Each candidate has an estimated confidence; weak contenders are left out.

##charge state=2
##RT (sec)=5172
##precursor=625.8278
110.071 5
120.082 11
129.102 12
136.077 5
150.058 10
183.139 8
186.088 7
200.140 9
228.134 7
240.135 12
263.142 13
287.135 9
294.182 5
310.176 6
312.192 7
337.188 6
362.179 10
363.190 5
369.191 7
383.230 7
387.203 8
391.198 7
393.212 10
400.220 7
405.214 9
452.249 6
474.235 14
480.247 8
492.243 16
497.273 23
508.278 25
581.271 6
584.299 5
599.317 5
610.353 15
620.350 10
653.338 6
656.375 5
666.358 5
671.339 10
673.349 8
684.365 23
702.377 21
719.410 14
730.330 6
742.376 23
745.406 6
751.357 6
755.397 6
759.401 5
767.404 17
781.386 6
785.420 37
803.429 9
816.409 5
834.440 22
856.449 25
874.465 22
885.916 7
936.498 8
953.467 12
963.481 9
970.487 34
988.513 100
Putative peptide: EKFSPLTANLM (very strong, 99%)
Formula: C56H91N13O17S
Theoretical neutral mass: 1249.6377 Da
Precursor mass error: +2.7 ppm
Matched intensity: 63%
From protein: ATP synthase peripheral stalk subunit OSCP, mitochondrial (Atp5po, Q9DB20)
Protein's organism: Mus musculus
Precursor neutral mass: 1249.641 Da
Order not shown by the fragments: E1-F3, P5-L6
Peaks accounted for: [(150.058, "y1"), (263.142, "y2"), (759.401, "y7"), (405.214, "b3"), (492.243, "b4"), (702.377, "b6"), (803.429, "b7"), (874.465, "b8"), (988.513, "b9"), (742.376, "y7-NH3"), (240.135, "b2-H2O"), (387.203, "b3-H2O"), (474.235, "b4-H2O"), (684.365, "b6-H2O"), (785.420, "b7-H2O"), (393.212, "b7-H2O^2"), (856.449, "b8-H2O"), (970.487, "b9-H2O"), (186.088, "internal AN"), (200.140, "internal NL-CO"), (228.134, "internal NL"), (287.135, "internal TAN"), (294.182, "internal PLT-H2O"), (312.192, "internal PLT"), (383.230, "internal PLTA"), (400.220, "internal LTAN"), (497.273, "internal PLTAN"), (610.353, "internal PLTANL"), (120.082, "immonium F")]

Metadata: The sample was taken from Mus musculus. Experimental condition: strain: CBB6F1; material: mandible (dentary); genotype: wild type; treatment: post-mortem at 21 °C; time: 24 h post-mortem. Cleavage enzyme: trypsin. Mass spectrometer: Q Exactive.